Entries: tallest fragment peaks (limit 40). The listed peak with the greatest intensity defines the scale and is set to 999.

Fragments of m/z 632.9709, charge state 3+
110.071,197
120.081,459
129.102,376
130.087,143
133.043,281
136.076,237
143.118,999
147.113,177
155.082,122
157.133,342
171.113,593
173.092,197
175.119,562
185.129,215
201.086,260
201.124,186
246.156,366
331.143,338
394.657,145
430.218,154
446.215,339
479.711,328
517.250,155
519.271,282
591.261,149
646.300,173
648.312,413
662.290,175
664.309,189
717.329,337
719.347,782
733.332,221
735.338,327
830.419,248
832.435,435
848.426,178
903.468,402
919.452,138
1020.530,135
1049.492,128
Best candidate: AVC[Carbamidomethyl]MLSNTTAIAEAW[Dioxidation]AR
Confidence: 0.85
Chemical formula: C79H129N23O27S2
Explained intensity: 59%
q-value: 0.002
Order not fixed by the main ion series: A1-V2, M4-S6, N7-T8, E13-W15
Fragment annotation: C(cam) immonium (133.043), a2 (143.118), TA-H2O internal (155.082), AI-CO internal (157.133), b2 (171.113), TA internal (173.092), y1 (175.119), AI internal (185.129), AE internal (201.086), LS internal (201.124), y2 (246.156), b3 (331.143), y3-H2O (446.215), y4-H2O (517.250), y5-H2O (646.300), b6 (662.290), y5 (664.309), y6-H2O (717.329), y6 (735.338), y7-H2O (830.419), y7 (848.426), y8 (919.452), y9 (1020.530), b10 (1049.492)

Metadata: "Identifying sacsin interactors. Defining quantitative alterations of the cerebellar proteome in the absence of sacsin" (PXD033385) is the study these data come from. Species listed for the study: Homo sapiens and Mus musculus. Peptides were produced with trypsin as the protease. Ions fragmented via HCD.